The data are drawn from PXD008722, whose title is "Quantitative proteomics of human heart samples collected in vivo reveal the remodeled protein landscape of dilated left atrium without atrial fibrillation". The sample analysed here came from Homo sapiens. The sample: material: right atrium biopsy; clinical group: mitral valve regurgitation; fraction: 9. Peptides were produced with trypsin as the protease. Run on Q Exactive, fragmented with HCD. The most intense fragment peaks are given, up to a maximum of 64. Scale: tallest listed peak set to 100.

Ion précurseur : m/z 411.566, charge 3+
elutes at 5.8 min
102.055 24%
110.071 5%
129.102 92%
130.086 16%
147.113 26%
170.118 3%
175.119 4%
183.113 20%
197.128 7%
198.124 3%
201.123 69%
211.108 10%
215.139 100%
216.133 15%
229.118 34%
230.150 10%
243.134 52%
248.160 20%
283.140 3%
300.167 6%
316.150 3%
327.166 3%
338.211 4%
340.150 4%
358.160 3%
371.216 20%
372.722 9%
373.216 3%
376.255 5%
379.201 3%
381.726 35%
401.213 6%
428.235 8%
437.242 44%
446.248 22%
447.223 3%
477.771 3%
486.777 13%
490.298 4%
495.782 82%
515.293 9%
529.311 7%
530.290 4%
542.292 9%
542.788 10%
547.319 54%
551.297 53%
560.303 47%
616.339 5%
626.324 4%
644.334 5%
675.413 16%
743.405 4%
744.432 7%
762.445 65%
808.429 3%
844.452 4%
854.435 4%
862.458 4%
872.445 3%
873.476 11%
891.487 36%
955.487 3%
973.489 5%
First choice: LEVESKGNKTK
Probability correct: 99%
Other contenders: none found
PTMs: none
Intensity explained: 87%
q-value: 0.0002
Taxon: Homo sapiens
Peak annotations: 102.055 = E immonium, 129.102 = y1-H2O, 130.086 = y1-NH3, 147.113 = y1, 198.124 = int SK-H2O, 201.123 = int EV-CO, 211.108 = int EV-H2O, 215.139 = a2, 216.133 = int SK, 229.118 = int EV, 230.150 = y2-H2O, 243.134 = b2, 248.160 = y2, 300.167 = int KGN, 316.150 = int VES, 338.211 = y6²⁺, 340.150 = int EVE-H2O, 358.160 = int EVE, 372.722 = y7-H2O²⁺, 373.216 = y7-NH3²⁺, 376.255 = y3, 381.726 = y7²⁺, 401.213 = int GNKT, 437.242 = y8-H2O²⁺, 446.248 = y8²⁺, 486.777 = y9-H2O²⁺, 490.298 = y4, 495.782 = y9²⁺, 529.311 = y5-H2O, 530.290 = y5-NH3, 547.319 = y5, 551.297 = y10-H2O²⁺, 560.303 = y10²⁺, 675.413 = y6, 744.432 = y7-H2O, 762.445 = y7, 873.476 = y8-H2O, 891.487 = y8